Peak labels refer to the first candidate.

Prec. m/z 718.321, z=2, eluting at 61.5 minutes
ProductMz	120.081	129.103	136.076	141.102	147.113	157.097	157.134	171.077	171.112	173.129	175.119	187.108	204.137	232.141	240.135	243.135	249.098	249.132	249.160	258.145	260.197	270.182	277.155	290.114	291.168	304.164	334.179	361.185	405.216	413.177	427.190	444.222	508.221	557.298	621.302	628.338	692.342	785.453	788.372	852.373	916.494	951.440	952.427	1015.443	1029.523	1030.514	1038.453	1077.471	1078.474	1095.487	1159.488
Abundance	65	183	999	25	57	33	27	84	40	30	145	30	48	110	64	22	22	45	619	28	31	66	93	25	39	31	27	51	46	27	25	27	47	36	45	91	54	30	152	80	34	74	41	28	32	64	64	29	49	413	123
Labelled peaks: 175.119 [y1 +R]; 232.141 [y2 +G]; 361.185 [y3 +E]; 508.221 [y4 +M[Oxidation]]; 621.302 [y5 +L]; 692.342 [y6 +A]; 852.373 [y7 +C[Carbamidomethyl]]; 1015.443 [y8 +Y]; 1159.488 [y10 +GS]; 277.155 [b2 +YI]; 334.179 [b3 +G]; 444.222 [y4-CH4SO]; 788.372 [y7-CH4SO]; 951.440 [y8-CH4SO]; 1095.487 [y10-CH4SO]; 249.160 [a2]; 171.112 [internal IG]; 240.135 [internal IGS-H2O]; 258.145 [internal IGS]; 136.076 [imm Y]
Call: YIGSYC[Carbamidomethyl]ALM[Oxidation]EGR [99%]
Mods: carbamidomethylation on C6 and oxidation on M9; Intensity explained: 69%; Cleavages seen: 10 of 11; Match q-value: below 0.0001; Order not fixed by the main ion series: Y1-I2

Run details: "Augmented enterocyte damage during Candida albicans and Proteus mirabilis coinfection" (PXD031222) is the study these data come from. Species listed for the study: Candida albicans and Proteus mirabilis HI4320. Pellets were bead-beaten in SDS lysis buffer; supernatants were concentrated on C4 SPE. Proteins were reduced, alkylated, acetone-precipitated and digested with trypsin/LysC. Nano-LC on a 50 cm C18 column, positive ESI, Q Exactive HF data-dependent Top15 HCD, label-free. Conditions of this sample: strain: HI4320; medium: KBM cell culture medium; treatment: none (unconditioned medium); time: 5 h. Enzyme used for proteolysis: trypsin. Tandem mass spectra were obtained on Q Exactive HF.